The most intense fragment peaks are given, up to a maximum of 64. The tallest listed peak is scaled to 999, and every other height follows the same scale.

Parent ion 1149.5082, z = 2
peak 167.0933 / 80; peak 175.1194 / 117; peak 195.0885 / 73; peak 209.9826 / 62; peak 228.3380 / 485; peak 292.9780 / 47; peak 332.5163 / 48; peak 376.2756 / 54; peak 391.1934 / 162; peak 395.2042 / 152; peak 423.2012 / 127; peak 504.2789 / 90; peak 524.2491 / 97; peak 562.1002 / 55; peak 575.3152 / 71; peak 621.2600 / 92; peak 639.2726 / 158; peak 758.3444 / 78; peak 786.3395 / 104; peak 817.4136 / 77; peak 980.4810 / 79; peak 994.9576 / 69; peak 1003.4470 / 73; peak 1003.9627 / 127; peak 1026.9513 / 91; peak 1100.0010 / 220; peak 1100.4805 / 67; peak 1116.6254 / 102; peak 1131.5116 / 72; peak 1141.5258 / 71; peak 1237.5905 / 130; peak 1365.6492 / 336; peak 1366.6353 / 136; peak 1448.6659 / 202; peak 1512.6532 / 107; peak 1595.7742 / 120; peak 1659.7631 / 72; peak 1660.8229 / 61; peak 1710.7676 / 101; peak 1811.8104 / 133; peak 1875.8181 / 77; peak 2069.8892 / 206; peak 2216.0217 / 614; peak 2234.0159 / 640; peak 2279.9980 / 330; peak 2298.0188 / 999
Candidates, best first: {"VEGHTDFM[Oxidation]GAEQYNQALSER": "very strong"}
Modified residues: oxidation on M8 | Theoretical neutral mass: 2297.0019 Da | Source protein: Outer membrane protein class 4 (rmpM, A0AAX2J3D6) | Taxon: Kingella kingae
Peaks accounted for:
peak 167.0933 / 80 (unknown); peak 175.1194 / 117 (y1); peak 195.0885 / 73 (unknown); peak 209.9826 / 62 (unknown); peak 228.3380 / 485 (unknown); peak 292.9780 / 47 (unknown); peak 332.5163 / 48 (unknown); peak 376.2756 / 54 (unknown); peak 391.1934 / 162 (y3); peak 395.2042 / 152 (a4); peak 423.2012 / 127 (b4); peak 504.2789 / 90 (y4); peak 524.2491 / 97 (b5); peak 562.1002 / 55 (unknown); peak 575.3152 / 71 (y5); peak 621.2600 / 92 (b6-H2O); peak 639.2726 / 158 (b6); peak 758.3444 / 78 (a7); peak 786.3395 / 104 (b7); peak 817.4136 / 77 (y7); peak 980.4810 / 79 (y8); peak 994.9576 / 69 (unknown); peak 1003.4470 / 73 (unknown); peak 1003.9627 / 127 (unknown); peak 1026.9513 / 91 (y18-NH3 2+); peak 1100.0010 / 220 (unknown); peak 1100.4805 / 67 (unknown); peak 1116.6254 / 102 (unknown); peak 1131.5116 / 72 (unknown); peak 1141.5258 / 71 (unknown); peak 1237.5905 / 130 (y10); peak 1365.6492 / 336 (y12); peak 1366.6353 / 136 (unknown); peak 1448.6659 / 202 (unknown); peak 1512.6532 / 107 (y13); peak 1595.7742 / 120 (unknown); peak 1659.7631 / 72 (y14); peak 1660.8229 / 61 (unknown); peak 1710.7676 / 101 (y15-CH4SO); peak 1811.8104 / 133 (y16-CH4SO); peak 1875.8181 / 77 (y16); peak 2069.8892 / 206 (y18); peak 2216.0217 / 614 (unknown); peak 2234.0159 / 640 (unknown); peak 2279.9980 / 330 (unknown); peak 2298.0188 / 999 (parent)

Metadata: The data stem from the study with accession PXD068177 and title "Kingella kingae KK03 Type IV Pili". Species sampled: Kingella kingae PYKK081. The sample: strain: KK03; genotype: wild type; material: purified type IV pili; medium: chocolate agar. Protease: trypsin. Data were collected on Orbitrap Exploris 480.